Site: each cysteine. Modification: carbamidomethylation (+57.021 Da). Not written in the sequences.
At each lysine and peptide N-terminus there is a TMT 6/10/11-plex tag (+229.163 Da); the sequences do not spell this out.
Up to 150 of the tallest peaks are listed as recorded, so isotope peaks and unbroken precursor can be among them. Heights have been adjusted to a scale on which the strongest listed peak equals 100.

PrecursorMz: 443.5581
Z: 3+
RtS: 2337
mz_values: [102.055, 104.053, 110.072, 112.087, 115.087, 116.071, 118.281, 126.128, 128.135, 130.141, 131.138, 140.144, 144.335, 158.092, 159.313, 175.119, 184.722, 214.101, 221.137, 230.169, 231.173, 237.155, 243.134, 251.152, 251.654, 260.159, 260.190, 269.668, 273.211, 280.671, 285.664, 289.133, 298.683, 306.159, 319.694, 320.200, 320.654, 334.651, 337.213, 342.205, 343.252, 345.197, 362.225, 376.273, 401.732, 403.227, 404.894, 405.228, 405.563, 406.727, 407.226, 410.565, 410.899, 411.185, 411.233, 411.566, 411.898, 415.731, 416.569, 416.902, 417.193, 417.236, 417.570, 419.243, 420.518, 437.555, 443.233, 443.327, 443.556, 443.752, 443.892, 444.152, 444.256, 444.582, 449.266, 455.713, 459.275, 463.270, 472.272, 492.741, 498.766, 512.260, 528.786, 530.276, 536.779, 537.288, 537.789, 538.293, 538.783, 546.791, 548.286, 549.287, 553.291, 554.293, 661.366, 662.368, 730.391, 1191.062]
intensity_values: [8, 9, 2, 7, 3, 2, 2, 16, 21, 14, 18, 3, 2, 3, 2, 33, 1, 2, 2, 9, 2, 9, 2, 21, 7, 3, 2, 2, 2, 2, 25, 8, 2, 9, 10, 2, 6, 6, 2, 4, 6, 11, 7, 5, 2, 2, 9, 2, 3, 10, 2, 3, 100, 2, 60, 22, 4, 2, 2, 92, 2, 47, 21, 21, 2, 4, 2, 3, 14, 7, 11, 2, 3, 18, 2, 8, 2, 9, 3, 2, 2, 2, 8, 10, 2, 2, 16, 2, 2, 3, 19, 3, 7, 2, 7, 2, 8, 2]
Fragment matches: 410.899 (precursor-H3PO4+++), 411.233 (precursor-H3PO4+++ isotope), 175.119 (y1), 285.664 (b3-H3PO4++), 411.566 (precursor-H3PO4+++ 2nd isotope), 419.243 (y3), 251.152 (b2++), 128.135 (reporter ion), 548.286 (y4), 131.138 (reporter ion), 126.128 (reporter ion), 130.141 (reporter ion), 443.556 (precursor+++), 345.197 (b1), 443.892 (precursor+++ isotope), 530.276 (y4-H2O), 406.727 (b5-H3PO4++), 104.053 (imm M), 463.270 (b6-H3PO4++), 306.159 (y2), 230.169 (cleaved tag), 455.713 (b5++), 730.391 (y6-H3PO4), 289.133 (y2-NH3), 528.786 (b7-H3PO4++), 102.055 (imm E), 112.087 (imm R-NH3), 251.654 (b2++ isotope), 661.366 (y5), 334.651 (b3++), 411.898 (precursor-H3PO4+++ 3rd isotope), 342.205 (b4-H3PO4++), 437.555 (precursor-H2O+++), 158.092 (y1-NH3), 549.287 (y4 isotope), 662.368 (y5 isotope), 407.226 (b5-H3PO4++ isotope), 492.741 (y7++), 512.260 (b6++), 231.173 (cleaved tag isotope), 243.134 (int(LE))
Plausible peptides:
1) DRS[Phospho]LEIMR | 99%
Modifications: phosphorylation on S3; Molecular formula: C49[13C]4H95N15[15N]O19PS; Precursor error: +0.2 ppm; Intensity explained: 61%; Taxon: Mus musculus; Precursor neutral mass: 1327.652 Da; Residues the ladder does not order: none

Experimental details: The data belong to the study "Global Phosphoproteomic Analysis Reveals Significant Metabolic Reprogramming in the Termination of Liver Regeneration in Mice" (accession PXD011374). Source species: Mus musculus. Digest: trypsin. Acquired on Q Exactive Plus with HCD.